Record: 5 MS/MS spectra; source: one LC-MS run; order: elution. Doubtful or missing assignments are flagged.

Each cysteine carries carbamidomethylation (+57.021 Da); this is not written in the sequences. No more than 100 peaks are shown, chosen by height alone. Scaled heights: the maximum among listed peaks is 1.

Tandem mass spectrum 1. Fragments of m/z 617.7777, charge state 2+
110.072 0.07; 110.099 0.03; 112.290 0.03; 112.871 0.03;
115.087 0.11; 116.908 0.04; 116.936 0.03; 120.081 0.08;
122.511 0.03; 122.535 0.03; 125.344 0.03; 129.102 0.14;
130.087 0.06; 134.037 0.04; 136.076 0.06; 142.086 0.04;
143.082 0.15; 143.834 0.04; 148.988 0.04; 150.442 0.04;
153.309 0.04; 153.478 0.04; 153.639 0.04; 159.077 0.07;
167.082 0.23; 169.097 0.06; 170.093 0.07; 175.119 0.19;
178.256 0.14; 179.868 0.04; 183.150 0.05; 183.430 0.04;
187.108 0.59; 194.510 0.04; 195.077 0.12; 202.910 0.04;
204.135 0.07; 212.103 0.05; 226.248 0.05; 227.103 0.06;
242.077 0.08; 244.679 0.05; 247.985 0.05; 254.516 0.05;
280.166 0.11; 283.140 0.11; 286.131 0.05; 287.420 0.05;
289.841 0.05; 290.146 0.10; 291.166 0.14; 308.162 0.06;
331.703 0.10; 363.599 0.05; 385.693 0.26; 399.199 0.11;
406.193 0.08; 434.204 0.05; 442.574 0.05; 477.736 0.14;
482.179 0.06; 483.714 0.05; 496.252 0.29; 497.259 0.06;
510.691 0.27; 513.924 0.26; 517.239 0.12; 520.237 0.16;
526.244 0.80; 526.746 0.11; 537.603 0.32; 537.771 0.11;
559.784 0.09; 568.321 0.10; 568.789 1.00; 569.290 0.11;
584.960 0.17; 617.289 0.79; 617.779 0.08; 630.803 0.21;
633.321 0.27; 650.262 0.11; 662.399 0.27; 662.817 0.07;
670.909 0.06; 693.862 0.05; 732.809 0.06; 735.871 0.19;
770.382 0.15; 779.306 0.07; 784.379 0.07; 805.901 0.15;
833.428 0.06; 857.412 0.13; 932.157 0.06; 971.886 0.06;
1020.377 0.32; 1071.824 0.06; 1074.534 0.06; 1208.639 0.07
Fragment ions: 175.119 is y1 +R; 290.146 is y2 +D; 520.237 is y4 +TE; 633.321 is y5 +L; 770.382 is y6 +H; 385.693 is y6²⁺; 857.412 is y7 +S; 477.736 is y8²⁺ +P; 308.162 is y5-H2O²⁺; 280.166 is b3-H3PO4; 568.789 is precursor-H3PO4²⁺; 617.779 is precursor²⁺; 110.072 is H immonium; 569.290 is precursor-H3PO4²⁺ 13C
Top hit: LS[Phospho]PSHLTEDR
Estimated confidence: 0.99
PTMs: phosphorylation on S2
Termini: one end was not made by the enzyme

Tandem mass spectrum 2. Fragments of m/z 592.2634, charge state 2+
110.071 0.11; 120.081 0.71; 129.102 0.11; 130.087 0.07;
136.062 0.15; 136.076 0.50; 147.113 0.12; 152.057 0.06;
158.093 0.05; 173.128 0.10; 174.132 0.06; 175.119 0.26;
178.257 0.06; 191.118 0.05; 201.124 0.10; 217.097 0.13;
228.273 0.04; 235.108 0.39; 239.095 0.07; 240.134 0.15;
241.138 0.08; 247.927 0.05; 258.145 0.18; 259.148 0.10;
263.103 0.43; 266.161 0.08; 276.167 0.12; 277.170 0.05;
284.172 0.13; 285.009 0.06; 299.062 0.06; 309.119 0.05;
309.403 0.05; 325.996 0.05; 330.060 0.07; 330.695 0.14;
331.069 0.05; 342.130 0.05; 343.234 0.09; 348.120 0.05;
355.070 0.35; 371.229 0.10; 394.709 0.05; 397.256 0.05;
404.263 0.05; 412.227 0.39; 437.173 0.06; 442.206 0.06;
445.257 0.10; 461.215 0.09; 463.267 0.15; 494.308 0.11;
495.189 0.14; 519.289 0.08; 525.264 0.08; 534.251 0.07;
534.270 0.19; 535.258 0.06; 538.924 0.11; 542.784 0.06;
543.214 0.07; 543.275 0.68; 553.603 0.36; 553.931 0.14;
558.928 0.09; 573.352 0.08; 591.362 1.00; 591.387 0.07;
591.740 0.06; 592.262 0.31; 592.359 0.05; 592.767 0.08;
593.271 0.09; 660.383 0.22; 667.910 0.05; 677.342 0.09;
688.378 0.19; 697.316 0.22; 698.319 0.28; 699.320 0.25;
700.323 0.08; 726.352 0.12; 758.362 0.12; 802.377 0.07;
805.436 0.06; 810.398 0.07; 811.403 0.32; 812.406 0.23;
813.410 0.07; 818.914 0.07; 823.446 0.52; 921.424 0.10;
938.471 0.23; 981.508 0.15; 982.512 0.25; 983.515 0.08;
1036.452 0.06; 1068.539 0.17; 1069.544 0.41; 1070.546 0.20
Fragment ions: 147.113 is y1 +K; 284.172 is y2 +H; 397.256 is y3 +L; 494.308 is y4 +P; 758.362 is y6 +S[Phospho]P; 921.424 is y7 +Y; 461.215 is y7²⁺; 1036.452 is y8 +D; 263.103 is b2 +FD; 129.102 is y1-H2O; 130.087 is y1-NH3; 266.161 is y2-H2O; 660.383 is y6-H3PO4; 330.695 is y6-H3PO4²⁺; 823.446 is y7-H3PO4; 412.227 is y7-H3PO4²⁺; 938.471 is y8-H3PO4; 495.189 is b4-H3PO4; 802.377 is b7-H3PO4; 235.108 is a2; 543.275 is precursor-H3PO4²⁺; 592.262 is precursor²⁺; 331.069 is int. YS[Phospho]; 445.257 is int. PPLH; 110.071 is H immonium; 120.081 is F immonium; 136.076 is Y immonium; 592.767 is precursor²⁺ 13C; 593.271 is precursor²⁺ 13C2
Top hit: FDYS[Phospho]PPLHK
Estimated confidence: 0.99
PTMs: phosphorylation on S4
Termini: one end was not made by the enzyme

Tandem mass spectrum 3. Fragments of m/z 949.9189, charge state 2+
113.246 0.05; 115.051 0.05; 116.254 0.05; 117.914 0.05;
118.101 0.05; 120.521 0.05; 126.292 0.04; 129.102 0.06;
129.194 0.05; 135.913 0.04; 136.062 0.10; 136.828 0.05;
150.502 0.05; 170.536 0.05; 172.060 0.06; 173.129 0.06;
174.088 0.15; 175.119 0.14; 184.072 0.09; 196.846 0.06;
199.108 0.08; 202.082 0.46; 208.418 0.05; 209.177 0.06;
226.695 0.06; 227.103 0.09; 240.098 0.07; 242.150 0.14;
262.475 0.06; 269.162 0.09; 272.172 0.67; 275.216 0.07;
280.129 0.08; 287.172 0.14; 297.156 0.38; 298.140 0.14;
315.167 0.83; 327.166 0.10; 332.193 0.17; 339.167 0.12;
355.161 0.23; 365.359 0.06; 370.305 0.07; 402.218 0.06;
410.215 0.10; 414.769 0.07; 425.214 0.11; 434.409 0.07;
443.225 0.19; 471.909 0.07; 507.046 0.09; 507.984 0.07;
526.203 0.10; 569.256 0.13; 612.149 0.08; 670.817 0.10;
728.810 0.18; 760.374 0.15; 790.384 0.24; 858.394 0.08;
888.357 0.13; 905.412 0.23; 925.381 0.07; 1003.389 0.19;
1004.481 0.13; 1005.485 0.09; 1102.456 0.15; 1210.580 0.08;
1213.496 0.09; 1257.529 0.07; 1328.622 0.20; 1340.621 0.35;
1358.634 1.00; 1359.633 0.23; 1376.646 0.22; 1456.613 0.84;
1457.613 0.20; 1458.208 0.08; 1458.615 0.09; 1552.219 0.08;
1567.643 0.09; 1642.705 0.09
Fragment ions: 175.119 is y1 +R; 272.172 is y2 +P; 526.203 is y4 +SS[Phospho]; 888.357 is y7 +SFQ; 1003.389 is y8 +D; 1102.456 is y9 +V; 1456.613 is y12 +PEQ; 728.810 is y12²⁺; 202.082 is b2 +NS; 315.167 is b3 +L; 443.225 is b4 +Q; 790.384 is y7-H3PO4; 905.412 is y8-H3PO4; 1004.481 is y9-H3PO4; 1213.496 is y10-NH3; 1358.634 is y12-H3PO4; 1567.643 is y13-NH3; 184.072 is b2-H2O; 297.156 is b3-H2O; 298.140 is b3-NH3; 425.214 is b4-H2O; 174.088 is a2; 287.172 is a3; 199.108 is int. PE-CO; 227.103 is int. PE; 242.150 is int. LQ; 355.161 is int. QPE; 569.256 is int. PEQVD; 1005.485 is y9-H3PO4 13C; 1359.633 is y12-H3PO4 13C; 1457.613 is y12 13C; 1458.615 is y12 13C2
Top hit: NSLQPEQVDSFQSS[Phospho]PR
Estimated confidence: 0.90
Other possibilities: NSLQPEQVDSFQS[Phospho]SPR, 0.05
The fragments leave the site open.
PTMs: phosphorylation on S14
Termini: one end was not made by the enzyme

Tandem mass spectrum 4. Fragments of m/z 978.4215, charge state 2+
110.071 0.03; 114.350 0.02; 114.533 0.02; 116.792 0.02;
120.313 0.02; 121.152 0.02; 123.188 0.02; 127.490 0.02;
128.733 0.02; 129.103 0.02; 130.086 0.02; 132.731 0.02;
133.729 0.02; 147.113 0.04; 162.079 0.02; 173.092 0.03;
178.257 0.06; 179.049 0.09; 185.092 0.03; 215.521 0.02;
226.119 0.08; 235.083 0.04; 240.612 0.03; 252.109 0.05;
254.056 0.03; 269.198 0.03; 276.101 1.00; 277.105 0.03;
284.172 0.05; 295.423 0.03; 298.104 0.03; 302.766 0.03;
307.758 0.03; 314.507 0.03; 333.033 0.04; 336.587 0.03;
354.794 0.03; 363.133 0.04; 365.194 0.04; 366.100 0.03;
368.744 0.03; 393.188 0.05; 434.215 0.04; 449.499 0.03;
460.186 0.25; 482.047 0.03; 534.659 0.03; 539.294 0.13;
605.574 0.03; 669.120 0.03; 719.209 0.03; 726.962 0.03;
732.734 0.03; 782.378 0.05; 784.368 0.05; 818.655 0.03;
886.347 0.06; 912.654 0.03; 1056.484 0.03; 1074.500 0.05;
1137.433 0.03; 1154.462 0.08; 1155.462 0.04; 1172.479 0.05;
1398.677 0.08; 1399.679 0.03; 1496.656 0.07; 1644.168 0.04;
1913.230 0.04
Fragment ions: 179.049 is y1 +C; 276.101 is y2 +P; 363.133 is y3 +S; 460.186 is y4 +P; 784.368 is y7 +PQV; 252.109 is b2 +NH; 365.194 is b3 +L; 886.347 is b7; 1172.479 is b11; 1496.656 is b14 +PQV; 235.083 is b2-NH3; 434.215 is b4-H3PO4; 1074.500 is b11-H3PO4; 1154.462 is b11-H2O; 1398.677 is b14-H3PO4; 173.092 is int. AT; 185.092 is int. PS; 226.119 is int. PQ; 110.071 is H immonium; 277.105 is y2 13C; 1155.462 is b11-H2O 13C; 1399.679 is b14-H3PO4 13C
Top hit: NHLS[Phospho]PQEGGATPQVPSPC
Estimated confidence: 0.99
PTMs: phosphorylation on S4
Termini: one end was not made by the enzyme

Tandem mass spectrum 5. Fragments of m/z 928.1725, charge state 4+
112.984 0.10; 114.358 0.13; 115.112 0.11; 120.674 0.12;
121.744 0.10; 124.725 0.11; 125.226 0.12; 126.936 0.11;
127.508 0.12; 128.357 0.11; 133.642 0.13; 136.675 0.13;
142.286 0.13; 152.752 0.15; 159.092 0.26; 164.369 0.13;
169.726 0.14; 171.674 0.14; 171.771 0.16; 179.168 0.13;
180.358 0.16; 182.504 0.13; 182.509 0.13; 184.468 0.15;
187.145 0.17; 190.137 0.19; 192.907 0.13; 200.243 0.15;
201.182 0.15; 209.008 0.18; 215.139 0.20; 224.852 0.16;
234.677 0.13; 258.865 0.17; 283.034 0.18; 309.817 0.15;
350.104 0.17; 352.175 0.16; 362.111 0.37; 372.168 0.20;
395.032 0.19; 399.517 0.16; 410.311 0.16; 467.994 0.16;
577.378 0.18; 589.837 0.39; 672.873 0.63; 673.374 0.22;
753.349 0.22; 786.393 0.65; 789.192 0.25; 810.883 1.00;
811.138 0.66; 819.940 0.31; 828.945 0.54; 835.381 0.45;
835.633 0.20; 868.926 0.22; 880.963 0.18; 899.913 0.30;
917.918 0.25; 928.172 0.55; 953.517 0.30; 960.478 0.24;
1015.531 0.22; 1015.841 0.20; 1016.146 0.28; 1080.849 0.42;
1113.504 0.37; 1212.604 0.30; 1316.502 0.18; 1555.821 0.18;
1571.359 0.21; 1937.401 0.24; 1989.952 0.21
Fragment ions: nothing assigned
Top hit: no confident match

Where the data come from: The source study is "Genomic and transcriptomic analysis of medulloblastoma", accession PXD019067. The biological material was derived from Mus musculus. The study asks how loss of the nuclear-envelope phosphatase CTDNEP1 drives MYC-amplified medulloblastoma. Label-free phosphoproteomics compared primary cerebellar neural progenitor cells from Ctdnep1 conditional knockout mice with control mice to find candidate CTDNEP1 substrates. Recorded for this sample: material: cerebellar neural progenitor cells (primary culture); extract: phosphopeptides. The proteins had been digested by trypsin. Mass spectrometer: LTQ Orbitrap Elite.